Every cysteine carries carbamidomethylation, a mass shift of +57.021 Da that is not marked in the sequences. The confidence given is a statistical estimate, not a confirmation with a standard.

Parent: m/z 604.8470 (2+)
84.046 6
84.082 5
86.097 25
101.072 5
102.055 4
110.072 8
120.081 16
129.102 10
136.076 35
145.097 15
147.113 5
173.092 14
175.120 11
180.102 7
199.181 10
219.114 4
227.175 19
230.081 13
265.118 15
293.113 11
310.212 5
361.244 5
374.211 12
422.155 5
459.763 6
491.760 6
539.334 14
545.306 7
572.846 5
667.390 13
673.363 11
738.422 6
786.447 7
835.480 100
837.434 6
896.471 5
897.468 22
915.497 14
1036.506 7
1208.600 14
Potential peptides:
1. ILM(ox)PAGAPPGIR [0.99]
Chemical formula: C54H93N15O14S
Theoretical neutral mass: 1207.6747 Da
Precursor error: +3.9 ppm
Matched intensity: 46%
Cleavages seen: 6 of 11
Taxon: Sordaria macrospora
Precursor neutral mass: 1207.679 Da
Fragment annotation: 175.120 is y1 +R, 539.334 is y5, 667.390 is y7 +GA, 738.422 is y8 +A, 835.480 is y9 +P, 491.760 is y10^2 +M(ox), 227.175 is b2 +IL, 374.211 is b3 +M(ox), 459.763 is y10-CH4SO^2, 310.212 is b3-CH4SO, 199.181 is a2, 572.846 is precursor-CH4SO^2, 86.097 is Imm-L/I

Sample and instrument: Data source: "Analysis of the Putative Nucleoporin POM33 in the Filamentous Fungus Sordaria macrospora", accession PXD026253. Source organism: Sordaria macrospora. Digestion of the proteins employed trypsin. Spectra from Q Exactive HF. Note that fragments of known charge are reported as if singly charged.